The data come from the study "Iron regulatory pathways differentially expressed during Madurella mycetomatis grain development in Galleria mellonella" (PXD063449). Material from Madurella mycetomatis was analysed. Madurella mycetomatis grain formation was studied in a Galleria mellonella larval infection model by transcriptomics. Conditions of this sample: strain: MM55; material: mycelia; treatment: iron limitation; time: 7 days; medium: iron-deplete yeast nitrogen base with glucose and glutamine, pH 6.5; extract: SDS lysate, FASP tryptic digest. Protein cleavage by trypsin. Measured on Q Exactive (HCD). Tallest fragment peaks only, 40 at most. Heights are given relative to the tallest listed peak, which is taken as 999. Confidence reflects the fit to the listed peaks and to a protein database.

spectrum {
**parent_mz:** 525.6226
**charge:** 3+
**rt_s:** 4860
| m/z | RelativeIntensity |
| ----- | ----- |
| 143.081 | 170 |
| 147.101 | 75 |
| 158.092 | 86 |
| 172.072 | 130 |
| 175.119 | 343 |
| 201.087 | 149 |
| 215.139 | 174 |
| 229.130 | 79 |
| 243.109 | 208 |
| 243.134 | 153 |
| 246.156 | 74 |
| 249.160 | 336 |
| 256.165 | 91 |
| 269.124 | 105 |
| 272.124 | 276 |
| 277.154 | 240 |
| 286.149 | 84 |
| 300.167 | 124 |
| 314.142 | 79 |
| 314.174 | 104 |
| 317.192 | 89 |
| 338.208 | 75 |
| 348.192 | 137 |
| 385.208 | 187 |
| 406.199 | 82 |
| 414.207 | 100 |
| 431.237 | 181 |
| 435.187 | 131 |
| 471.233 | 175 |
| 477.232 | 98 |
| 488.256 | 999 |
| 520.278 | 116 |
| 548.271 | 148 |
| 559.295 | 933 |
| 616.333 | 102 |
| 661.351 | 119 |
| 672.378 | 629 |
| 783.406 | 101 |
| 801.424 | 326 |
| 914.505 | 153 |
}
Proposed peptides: {"YLAAEILELAGNAAR": "99%"}
Modifications: none | Molecular formula: C70H115N19O22 | Mass error: -0.3 ppm | Intensity explained: 90% | Backbone bonds with an ion: 12 of 14 | Protein: Histone H2A (MMYC01_207310, A0A175VTM6) | Location: 60-74 | Taxon: Madurella mycetomatis | Precursor neutral mass: 1573.846 Da | Termini: one end was not made by the enzyme | Residues the ladder does not order: Y1-L2, A4-E5
Matched peaks: y1 175.119, y2 246.156, y3 317.192, y4 431.237, y5 488.256, y6 559.295, y7 672.378, y8 801.424, y9 914.505, b2 277.154, b3 348.192, b5 548.271, b6 661.351, y1-NH3 158.092, y2-NH3 229.130, y3-NH3 300.167, y4-NH3 414.207, y5-NH3 471.233, y8-H2O 783.406, a2 249.160, a5 520.278, internal AA 143.081, internal GN 172.072, internal AE 201.087, internal EI-CO 215.139, internal AGN 243.109, internal EI 243.134, internal LAA 256.165, internal AAE 272.124, internal AEI 314.174, internal LAAE 385.208